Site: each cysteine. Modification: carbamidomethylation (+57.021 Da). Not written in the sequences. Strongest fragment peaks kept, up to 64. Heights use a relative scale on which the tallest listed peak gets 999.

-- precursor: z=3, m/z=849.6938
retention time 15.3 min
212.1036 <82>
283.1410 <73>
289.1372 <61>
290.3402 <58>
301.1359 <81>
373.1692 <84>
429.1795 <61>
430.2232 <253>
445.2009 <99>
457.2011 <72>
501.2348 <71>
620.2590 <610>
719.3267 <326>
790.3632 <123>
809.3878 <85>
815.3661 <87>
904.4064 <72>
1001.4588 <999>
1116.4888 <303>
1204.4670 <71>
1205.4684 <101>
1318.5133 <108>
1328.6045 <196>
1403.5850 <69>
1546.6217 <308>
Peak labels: y5 at 620.26 | y6 at 719.33 | y7 at 790.36 | y8 at 904.41 | y9 at 1001.46 | y9^2 at 501.23 | y10 at 1116.49 | b3 at 430.22 | b6 at 815.37 | b9 at 1204.47 | b10 at 1318.51 | b12 at 1546.62 | int. PN at 212.10 | int. PNA at 283.14 | int. NDNI at 457.20 | b9 isotope at 1205.47
Candidate sequences:
#1 LCRPCQCNDNIDPNAVGNCNR [0.99]
Calculated mass: 2546.0631 Da; Precursor error: -1.4 ppm; Intensity explained: 82%; Cleavages seen: 10 of 20; Protein match: Laminin subunit gamma-1 (Lamc1, P02468); Residues: 822-842; Protein's organism: Mus musculus; Precursor neutral mass: 2546.060 Da; Residues the ladder does not order: L1-R3, P4-Q6, C7-D9, G17-R21

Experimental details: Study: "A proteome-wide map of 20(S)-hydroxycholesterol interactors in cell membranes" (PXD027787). Derived from Mus musculus. The sample: strain: NIH3T3; material: cell lysate; extract: biotinylated 20(S)-hydroxycholesterol probe pulldown. The proteins underwent trypsin digestion. The fragments were produced by HCD.